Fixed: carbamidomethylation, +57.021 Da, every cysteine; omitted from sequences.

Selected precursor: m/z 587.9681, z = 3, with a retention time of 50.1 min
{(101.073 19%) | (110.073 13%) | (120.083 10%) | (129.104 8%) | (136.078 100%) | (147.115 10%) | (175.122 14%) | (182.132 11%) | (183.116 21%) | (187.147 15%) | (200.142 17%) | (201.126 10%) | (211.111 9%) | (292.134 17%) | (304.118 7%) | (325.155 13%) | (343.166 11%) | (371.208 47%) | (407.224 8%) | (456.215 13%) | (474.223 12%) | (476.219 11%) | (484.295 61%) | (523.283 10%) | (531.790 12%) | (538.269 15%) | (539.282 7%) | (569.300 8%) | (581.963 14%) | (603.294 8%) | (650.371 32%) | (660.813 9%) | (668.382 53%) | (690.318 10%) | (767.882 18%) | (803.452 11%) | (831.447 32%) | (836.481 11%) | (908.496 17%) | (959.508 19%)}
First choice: QVTLDCHGSLLTFDR
Estimated confidence: 99%
Precursor error: +17.5 ppm
Backbone bonds with an ion: 8 of 14
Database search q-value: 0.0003
Source protein: Component of the preprotein translocase (yajC, A0A291BVQ8)
Position in protein: 59-73
Observed mass: 1760.882 Da
Residues whose order the peaks leave open: Q1-V2, T3-L4, S9-L11, T12-D14
Peak labels: [(101.073, "a(1)+"), (767.882, "y(13)++"), (200.142, "a(2)+"), (908.496, "y(8)+"), (538.269, "y(4)+"), (581.963, "p-H2O+++"), (175.122, "y(1)+"), (456.215, "b(8)++"), (110.073, "imm(H)"), (120.083, "imm(F)"), (523.283, "y(9)++"), (660.813, "y(11)++"), (211.111, "b(2)-NH3+"), (603.294, "y(10)++")]

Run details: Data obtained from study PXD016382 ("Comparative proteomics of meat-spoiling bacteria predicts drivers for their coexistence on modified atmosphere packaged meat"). Experimental condition: material: bacterial cells; medium: meat simulation medium; time: exponential growth phase. Digestion protease: trypsin. Instrument: Q Exactive HF-X, HCD.